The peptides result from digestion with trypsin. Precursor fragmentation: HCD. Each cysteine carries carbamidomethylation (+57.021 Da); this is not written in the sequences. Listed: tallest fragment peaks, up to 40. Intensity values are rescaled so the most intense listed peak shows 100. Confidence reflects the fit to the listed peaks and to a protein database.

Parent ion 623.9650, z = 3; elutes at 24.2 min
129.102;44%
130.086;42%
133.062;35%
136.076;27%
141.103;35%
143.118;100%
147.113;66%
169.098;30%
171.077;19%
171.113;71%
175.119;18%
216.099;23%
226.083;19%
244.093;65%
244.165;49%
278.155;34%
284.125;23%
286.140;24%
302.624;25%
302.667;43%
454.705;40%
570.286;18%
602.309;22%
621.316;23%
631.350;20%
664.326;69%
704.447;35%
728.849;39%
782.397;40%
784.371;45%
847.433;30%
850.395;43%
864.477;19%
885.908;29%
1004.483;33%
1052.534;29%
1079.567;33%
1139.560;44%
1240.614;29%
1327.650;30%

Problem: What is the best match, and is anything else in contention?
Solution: VADQESTSGGRPPYFMK
ID confidence: very strong

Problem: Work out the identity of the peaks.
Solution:
y1-H2O 129.102
y1-NH3 130.086
immonium Y 136.076
a2 143.118
y1 147.113
b2 171.113
internal DQ-CO 216.099
internal DQ 244.093
y2 278.155
b3 286.140
y10(2+) 570.286
y12(2+) 664.326
y13(2+) 728.849
y6 782.397
y14-NH3(2+) 784.371
y15(2+) 850.395
y16(2+) 885.908
y9 1052.534
y10 1139.560
y11 1240.614
y12 1327.650

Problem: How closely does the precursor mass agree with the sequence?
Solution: By calculation the m/z is 623.9648, which means an error of +0.3 ppm.